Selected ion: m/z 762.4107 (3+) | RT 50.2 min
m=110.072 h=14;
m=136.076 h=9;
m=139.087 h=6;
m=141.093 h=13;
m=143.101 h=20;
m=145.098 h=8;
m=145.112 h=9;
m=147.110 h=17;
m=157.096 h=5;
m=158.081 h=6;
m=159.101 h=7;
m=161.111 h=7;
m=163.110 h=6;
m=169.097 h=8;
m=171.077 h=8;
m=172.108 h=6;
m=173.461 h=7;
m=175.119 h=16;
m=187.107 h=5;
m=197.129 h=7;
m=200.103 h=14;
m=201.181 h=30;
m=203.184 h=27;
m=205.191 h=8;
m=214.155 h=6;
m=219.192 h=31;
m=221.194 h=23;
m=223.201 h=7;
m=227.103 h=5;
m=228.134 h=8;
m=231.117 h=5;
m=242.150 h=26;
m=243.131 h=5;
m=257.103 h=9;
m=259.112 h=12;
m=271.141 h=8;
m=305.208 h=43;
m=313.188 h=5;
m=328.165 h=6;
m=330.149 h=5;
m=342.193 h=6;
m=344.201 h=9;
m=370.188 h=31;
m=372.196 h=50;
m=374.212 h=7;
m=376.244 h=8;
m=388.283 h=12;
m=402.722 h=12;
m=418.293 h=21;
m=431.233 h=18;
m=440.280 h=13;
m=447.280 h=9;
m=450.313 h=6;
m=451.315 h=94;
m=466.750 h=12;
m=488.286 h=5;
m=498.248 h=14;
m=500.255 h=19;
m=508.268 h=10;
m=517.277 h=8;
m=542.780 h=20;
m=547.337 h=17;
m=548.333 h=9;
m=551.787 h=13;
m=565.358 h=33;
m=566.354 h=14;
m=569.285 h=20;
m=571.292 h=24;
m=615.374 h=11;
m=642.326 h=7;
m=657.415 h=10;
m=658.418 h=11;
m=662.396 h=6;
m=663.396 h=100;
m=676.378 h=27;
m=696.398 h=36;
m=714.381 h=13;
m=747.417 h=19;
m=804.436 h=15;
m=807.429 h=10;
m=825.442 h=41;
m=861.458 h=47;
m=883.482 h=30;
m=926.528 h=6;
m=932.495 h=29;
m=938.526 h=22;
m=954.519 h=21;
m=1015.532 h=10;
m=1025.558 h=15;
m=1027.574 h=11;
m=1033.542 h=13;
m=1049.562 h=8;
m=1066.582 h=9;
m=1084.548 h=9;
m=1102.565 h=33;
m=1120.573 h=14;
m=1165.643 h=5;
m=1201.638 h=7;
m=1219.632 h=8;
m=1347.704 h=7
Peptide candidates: {"[iTRAQ8plex]-LEEAGGATSVQIEMNK[iTRAQ8plex]": "99%"}
Modifications: an iTRAQ 8-plex tag on the N-terminus and an iTRAQ 8-plex tag on K16
Monoisotopic mass: 2284.2194 Da
Error: -4.0 ppm
Intensity explained: 34%
Backbone bonds with an ion: 15 of 15
Observed mass: 2284.210 Da
Fragment ions:
418.293 b1
451.315 y1
547.337 b2
548.333 y2-NH3
565.358 y2
676.378 b3
696.398 y3
747.417 b4
804.436 b5
807.429 y4-H2O
825.442 y4
861.458 b6
932.495 b7
938.526 y5
1015.532 b8-H2O
1033.542 b8
1049.562 y6-NH3
1066.582 y6
1102.565 b9-H2O
1120.573 b9
1165.643 y7
1201.638 b10-H2O
1219.632 b10
1347.704 b11

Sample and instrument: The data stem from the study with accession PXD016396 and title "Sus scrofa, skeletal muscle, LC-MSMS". Species of origin: Sus scrofa domesticus. Conditions of this sample: run type: fraction series; strain: Duroc x Landrace x Large White crossbred; material: longissimus dorsi skeletal muscle; multiplexed diets: control (1.31% lysine), lysine deficiency (0.83% lysine), lysine rescue, pooled reference; fraction: 10. The proteins had been digested by trypsin. Instrument used: Orbitrap Fusion. Fragmentation used: HCD.